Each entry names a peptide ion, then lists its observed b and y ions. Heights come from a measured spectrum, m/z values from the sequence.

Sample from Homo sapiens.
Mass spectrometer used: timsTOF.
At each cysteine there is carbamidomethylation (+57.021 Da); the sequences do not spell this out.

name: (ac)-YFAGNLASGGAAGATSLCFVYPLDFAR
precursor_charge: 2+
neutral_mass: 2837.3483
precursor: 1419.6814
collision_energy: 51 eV
moz: [708.335, 718.388, 779.372, 866.404, 881.452, 1051.484, 1122.521, 1127.588, 1179.543, 1250.580, 1351.628, 1588.783]
i: [64, 100, 67, 60, 50, 45, 31, 31, 49, 49, 52, 50]
annotation: ["b6", "y6", "b7", "b8", "y7", "b11", "b12", "y9", "b13", "b14", "b15", "y13"]

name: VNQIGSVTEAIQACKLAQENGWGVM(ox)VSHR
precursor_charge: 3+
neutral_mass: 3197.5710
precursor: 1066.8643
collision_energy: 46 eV
moz: [342.177, 399.210, 455.261, 599.315, 799.431, 1251.105, 1372.666, 1429.208, 1471.721]
i: [52, 88, 98, 45, 30, 74, 65, 63, 100]
annotation: ["b3", "y3", "b4", "b6", "b8", "y22(2+)", "y25(2+)", "y26(2+)", "b14"]

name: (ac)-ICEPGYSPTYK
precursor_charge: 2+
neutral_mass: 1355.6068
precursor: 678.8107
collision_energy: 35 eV
moz: [310.176, 316.133, 445.175, 508.277, 542.228, 595.309, 599.249, 758.372, 762.313, 815.393, 849.345, 912.446, 1041.489, 1201.519]
i: [32, 26, 33, 30, 18, 44, 16, 27, 16, 22, 17, 100, 16, 13]
annotation: ["y2", "b2", "b3", "y4", "b4", "y5", "b5", "y6", "b6", "y7", "b7", "y8", "y9", "y10"]

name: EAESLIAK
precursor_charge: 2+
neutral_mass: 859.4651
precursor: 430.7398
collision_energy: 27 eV
moz: [218.150, 331.234, 417.162, 444.318, 530.246, 531.350, 643.330, 660.393, 731.430]
i: [36, 34, 16, 50, 14, 100, 16, 31, 13]
annotation: ["y2", "y3", "b4", "y4", "b5", "y5", "b6", "y6", "y7"]

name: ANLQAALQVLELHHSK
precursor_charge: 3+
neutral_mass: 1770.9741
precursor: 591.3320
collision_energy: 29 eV
moz: [299.171, 371.204, 427.230, 481.775, 508.263, 545.804, 569.304, 602.346, 621.347, 637.864, 673.383, 737.412, 750.389, 793.954, 863.473, 962.542, 1090.600, 1274.722]
i: [34, 83, 39, 91, 40, 57, 63, 50, 93, 65, 98, 80, 53, 100, 73, 43, 57, 61]
annotation: ["b3", "y3", "b4", "y8(2+)", "y4", "y9(2+)", "b6", "y10(2+)", "y5", "y11(2+)", "y12(2+)", "y13(2+)", "y6", "y14(2+)", "y7", "y8", "y9", "y11"]

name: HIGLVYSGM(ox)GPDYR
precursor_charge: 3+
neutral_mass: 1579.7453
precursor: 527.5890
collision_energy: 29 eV
moz: [251.150, 308.172, 338.182, 377.663, 421.256, 449.690, 453.209, 520.324, 550.262, 607.283, 637.298, 683.388, 754.319, 770.420, 811.340, 827.441, 898.372, 974.476, 1031.498, 1061.436]
i: [61, 56, 96, 73, 46, 38, 37, 61, 100, 58, 71, 44, 35, 30, 48, 70, 32, 51, 42, 51]
annotation: ["b2", "b3", "y2", "y6(2+)", "b4", "y8(2+)", "y3", "b5", "y4", "y5", "y11(2+)", "b6", "y6", "b7", "y7", "b8", "y8", "b9", "b10", "y9"]

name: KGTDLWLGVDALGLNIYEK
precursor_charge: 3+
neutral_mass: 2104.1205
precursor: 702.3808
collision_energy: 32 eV
moz: [258.145, 276.155, 390.219, 436.237, 439.219, 475.271, 485.771, 515.282, 543.285, 552.303, 578.803, 617.838, 663.856, 666.346, 701.362, 702.890, 720.398, 777.420, 779.430, 814.446, 833.962, 836.451, 871.467, 949.535, 970.536, 1020.572, 1085.563, 1135.599, 1156.600, 1291.689, 1326.705]
i: [21, 45, 31, 91, 29, 54, 40, 26, 37, 56, 44, 22, 26, 16, 20, 26, 24, 17, 46, 73, 42, 100, 61, 34, 18, 40, 16, 15, 38, 38, 23]
annotation: ["b5(2+)", "y2", "y6(2+)", "b8(2+)", "y3", "y8(2+)", "b9(2+)", "b5", "b10(2+)", "y4", "b11(2+)", "y11(2+)", "b13(2+)", "y5", "b6", "y13(2+)", "b14(2+)", "b15(2+)", "y6", "b7", "b16(2+)", "y7", "b8", "y8", "b9", "y9", "b10", "y10", "b11", "y12", "b13"]